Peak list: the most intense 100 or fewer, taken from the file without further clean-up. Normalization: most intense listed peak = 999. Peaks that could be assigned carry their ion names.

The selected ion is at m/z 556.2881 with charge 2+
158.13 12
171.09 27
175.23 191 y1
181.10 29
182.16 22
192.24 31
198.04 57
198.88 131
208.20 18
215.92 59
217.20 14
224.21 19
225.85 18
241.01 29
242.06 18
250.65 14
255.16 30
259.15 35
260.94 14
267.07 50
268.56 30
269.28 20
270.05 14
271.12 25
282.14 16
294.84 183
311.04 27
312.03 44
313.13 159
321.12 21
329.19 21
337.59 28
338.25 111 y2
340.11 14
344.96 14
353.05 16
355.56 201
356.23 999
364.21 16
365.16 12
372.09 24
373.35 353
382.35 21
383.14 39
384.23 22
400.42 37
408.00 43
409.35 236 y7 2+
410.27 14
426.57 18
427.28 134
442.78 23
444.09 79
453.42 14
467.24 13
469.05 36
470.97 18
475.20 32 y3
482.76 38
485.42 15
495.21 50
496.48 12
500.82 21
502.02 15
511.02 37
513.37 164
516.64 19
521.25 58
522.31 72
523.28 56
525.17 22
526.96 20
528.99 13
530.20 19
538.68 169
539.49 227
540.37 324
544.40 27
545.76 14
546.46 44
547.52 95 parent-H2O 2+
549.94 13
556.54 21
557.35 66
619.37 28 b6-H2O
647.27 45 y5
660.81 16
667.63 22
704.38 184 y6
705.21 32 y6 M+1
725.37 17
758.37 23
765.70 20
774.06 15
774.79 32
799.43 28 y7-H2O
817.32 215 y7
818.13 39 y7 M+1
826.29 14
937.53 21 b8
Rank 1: FFLGTAHYR (prob. 99%)
Mods: none; Molecular formula: C54H74N14O12; Calculated monoisotopic mass: 1110.5611 Da; Share of listed intensity explained: 20%; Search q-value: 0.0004; From protein: Cysteine--tRNA ligase (cysS, A0A2T5IJH0)

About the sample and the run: The analysed material came from Trichococcus patagoniensis. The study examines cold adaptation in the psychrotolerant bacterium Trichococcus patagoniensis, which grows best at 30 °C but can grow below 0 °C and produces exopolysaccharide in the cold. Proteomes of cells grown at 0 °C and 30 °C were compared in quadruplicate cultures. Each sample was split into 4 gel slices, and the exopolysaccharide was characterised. The digestion used trypsin. Fragmentation by CID; spectra measured on LTQ Orbitrap. Fragments were measured at unit resolution, so match them within 0.5 m/z.